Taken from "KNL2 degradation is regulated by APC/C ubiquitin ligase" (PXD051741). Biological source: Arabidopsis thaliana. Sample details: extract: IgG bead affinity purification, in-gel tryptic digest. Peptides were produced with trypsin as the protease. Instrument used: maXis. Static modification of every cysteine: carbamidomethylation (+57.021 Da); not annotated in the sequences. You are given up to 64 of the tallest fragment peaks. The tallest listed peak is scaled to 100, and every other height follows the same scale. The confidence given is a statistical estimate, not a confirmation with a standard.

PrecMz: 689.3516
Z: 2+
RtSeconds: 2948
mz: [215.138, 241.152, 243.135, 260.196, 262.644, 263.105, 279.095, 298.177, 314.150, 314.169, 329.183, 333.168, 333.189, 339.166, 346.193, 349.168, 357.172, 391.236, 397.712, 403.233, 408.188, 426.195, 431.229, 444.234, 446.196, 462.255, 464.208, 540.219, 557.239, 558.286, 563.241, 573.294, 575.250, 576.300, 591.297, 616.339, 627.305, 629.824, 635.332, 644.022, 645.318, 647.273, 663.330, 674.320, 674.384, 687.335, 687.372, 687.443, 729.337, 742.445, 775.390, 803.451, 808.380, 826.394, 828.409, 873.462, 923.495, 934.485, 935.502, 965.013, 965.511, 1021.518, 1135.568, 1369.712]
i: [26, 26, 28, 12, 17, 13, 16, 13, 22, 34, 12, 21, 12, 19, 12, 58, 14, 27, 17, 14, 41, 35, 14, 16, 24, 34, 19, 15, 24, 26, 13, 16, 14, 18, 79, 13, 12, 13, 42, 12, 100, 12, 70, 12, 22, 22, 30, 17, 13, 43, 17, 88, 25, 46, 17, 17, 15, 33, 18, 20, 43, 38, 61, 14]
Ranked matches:
1. EINSMLVEISDK	high
Chemical formula: C58H100N14O22S | Intensity explained: 35% | Cleavages seen: 7 of 11 | Observed mass: 1376.689 Da | Order not shown by the fragments: E1-I2, L6-V7, S10-K12
Annotation: 215.138 (a2+), 243.135 (b2+), 329.183 (a3+), 339.166 (b3-H2O+), 349.168 (y3+), 357.172 (b3+), 426.195 (b4-H2O+), 431.229 (internal-SMLV), 462.255 (y4+), 557.239 (b5-H2O+), 573.294 (y5-H2O+), 575.250 (b5+), 591.297 (y5+), 803.451 (y7+), 934.485 (y8+), 1021.518 (y9+), 1135.568 (y10+)